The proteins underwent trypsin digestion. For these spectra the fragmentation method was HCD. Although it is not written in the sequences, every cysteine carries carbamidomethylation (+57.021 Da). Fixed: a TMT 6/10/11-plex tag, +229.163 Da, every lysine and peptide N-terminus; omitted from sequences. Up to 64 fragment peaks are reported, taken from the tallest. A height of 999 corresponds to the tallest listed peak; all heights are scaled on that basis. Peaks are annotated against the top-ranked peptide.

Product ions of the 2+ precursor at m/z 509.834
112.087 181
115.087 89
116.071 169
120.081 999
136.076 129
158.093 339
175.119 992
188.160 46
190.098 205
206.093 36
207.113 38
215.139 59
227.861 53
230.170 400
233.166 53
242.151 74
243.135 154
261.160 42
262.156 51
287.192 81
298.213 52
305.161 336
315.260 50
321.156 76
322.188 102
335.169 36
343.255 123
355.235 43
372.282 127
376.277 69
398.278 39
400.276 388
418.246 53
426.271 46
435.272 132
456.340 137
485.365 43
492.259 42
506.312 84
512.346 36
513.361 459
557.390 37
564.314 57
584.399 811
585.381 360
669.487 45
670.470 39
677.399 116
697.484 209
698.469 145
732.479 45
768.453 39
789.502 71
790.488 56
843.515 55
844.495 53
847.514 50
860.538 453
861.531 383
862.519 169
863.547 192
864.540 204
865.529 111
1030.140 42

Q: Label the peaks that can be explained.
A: y1+ 175.119 | y2+ 322.188 | y3+ 435.272 | y4+ 506.312 | y6+ 732.479 | b1+ 287.192 | b2+ 400.276 | b3+ 513.361 | b4+ 584.399 | b5+ 697.484 | y1-NH3+ 158.093 | y2-NH3+ 305.161 | y3-NH3+ 418.246 | a2+ 372.282 | a3+ 485.365 | a5+ 669.487 | int. LF-CO 233.166 | int. LF 261.160 | int. LIA 298.213 | imm(R-NH3) 112.087 | imm(F) 120.081 | intact tag 230.170

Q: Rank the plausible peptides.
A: GLIALFR
Estimated confidence: firm, 99%

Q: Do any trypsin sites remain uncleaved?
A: There are none.

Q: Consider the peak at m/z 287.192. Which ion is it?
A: m/z: 287.192 | Ion: b1+ | Description: the first residue (G), charge 1+